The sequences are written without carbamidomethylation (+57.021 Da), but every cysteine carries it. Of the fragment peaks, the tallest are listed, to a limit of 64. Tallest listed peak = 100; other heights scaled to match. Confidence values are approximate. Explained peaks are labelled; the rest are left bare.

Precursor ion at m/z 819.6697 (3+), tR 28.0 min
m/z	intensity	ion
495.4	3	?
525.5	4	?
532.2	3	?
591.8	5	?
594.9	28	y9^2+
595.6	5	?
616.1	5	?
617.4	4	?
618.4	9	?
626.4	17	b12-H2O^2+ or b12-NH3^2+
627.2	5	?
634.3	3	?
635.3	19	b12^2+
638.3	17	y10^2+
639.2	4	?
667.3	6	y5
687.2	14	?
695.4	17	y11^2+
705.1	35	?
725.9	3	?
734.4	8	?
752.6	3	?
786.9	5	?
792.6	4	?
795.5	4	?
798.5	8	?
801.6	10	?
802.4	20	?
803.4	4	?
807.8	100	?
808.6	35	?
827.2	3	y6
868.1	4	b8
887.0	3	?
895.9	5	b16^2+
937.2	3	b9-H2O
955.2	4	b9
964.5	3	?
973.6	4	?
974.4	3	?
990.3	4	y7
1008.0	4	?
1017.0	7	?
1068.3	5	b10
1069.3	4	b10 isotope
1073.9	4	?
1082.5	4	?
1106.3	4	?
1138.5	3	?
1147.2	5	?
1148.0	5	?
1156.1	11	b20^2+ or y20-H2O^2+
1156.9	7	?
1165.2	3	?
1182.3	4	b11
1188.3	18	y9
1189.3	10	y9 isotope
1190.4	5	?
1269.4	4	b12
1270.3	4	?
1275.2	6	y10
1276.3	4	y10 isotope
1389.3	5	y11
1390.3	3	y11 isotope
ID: QHMDPDGSSINSPTYCNQMM(ox)K (confidence 75%); QHMDPDGSSINSPTYCNQM(ox)MK (confidence 25%)
Same sequence; the site is what is uncertain.
Precursor neutral mass: 2455.987 Da

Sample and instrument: Source species: Mus musculus. The sample: strain: CD-1; material: seminal vesicle; health: orchidectomized; treatment: vehicle (corn oil); time: 5 days daily injection, 24 h after last dose. Enzyme used for proteolysis: trypsin. Which instrument? LTQ Orbitrap Velos. Expect fragment mass errors of up to 0.5 m/z.